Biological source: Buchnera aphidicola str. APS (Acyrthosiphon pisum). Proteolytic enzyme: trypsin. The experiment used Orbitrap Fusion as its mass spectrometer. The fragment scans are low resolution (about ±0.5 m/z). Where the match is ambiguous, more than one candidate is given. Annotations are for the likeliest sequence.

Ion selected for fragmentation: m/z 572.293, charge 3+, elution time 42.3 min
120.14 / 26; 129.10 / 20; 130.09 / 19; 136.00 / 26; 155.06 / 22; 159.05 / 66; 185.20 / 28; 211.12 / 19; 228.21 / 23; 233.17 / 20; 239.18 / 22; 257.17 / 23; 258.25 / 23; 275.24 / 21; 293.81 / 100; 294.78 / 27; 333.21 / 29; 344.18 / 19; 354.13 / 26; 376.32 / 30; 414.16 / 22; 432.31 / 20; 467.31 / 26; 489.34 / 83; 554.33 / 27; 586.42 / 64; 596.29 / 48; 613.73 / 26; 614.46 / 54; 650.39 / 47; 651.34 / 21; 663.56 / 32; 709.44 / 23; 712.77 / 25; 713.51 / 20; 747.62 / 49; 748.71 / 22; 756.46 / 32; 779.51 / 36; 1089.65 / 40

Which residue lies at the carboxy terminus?
Lysine, symbol K.

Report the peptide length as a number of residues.
Number of residues: 14.

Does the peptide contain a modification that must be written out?
No, nothing to report.

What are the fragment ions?
y2+ (275.24), y5+ (650.39), y6+ (779.51), b2+ (239.18), b3+ (354.13), b4+ (467.31), b5+ (596.29), b6+ (709.44), y1-H2O+ (129.10), y2-H2O+ (257.17), a2+ (211.12), F immonium (120.14), y5+ 13C (651.34)

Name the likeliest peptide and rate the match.
THDIEINLEDFIQK (prob. 99%)

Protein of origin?
Methionine--tRNA ligase (metG, P57210), residues 367 to 380.

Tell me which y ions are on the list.
y2, y5 and y6.

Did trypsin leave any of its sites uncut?
The peptide contains none.